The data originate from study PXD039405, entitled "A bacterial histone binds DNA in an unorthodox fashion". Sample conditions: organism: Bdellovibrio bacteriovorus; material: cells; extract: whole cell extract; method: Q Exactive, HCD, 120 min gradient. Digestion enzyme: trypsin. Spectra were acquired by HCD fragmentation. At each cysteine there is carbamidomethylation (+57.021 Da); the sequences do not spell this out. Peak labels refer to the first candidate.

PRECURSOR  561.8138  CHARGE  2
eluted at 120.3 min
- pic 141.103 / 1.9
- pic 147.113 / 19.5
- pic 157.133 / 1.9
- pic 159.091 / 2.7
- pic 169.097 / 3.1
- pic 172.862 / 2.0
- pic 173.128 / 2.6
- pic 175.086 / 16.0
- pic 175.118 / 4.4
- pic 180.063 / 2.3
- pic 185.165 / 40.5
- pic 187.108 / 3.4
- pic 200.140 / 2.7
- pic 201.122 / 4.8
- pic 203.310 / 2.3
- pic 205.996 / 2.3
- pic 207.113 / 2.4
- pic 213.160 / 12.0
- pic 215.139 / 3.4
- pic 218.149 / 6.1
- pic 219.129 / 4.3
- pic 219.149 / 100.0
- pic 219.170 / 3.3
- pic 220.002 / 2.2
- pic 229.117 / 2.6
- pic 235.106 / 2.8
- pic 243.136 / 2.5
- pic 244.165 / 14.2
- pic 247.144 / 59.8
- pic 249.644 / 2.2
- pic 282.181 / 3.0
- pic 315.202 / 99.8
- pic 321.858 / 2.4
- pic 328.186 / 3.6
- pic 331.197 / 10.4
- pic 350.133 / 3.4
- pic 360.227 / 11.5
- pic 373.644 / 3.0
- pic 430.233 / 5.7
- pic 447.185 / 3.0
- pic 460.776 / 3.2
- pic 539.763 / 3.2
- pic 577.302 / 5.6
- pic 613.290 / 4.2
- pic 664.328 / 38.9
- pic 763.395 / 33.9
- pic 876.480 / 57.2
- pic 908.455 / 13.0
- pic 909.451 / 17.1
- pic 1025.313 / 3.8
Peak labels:
219.149 → a2
315.202 → y3
247.144 → b2
876.480 → y8
185.165 → internal VL-CO
664.328 → y6
763.395 → y7
147.113 → y1
213.160 → internal VL
360.227 → b3
218.149 → y2
430.233 → y4
577.302 → y5
201.122 → y2-NH3
187.108 → internal VS
350.133 → internal SFD
169.097 → internal PA
447.185 → internal SFDP
235.106 → internal SF
200.140 → y2-H2O
207.113 → internal SF-CO
141.103 → internal PA-CO
Best candidate: FVLVSFDPAK, very strong, 99%
Chemical formula: C55H83N11O14
Precursor error: +0.8 ppm
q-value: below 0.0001
Taxon: Bdellovibrio bacteriovorus
Observed mass: 1121.613 Da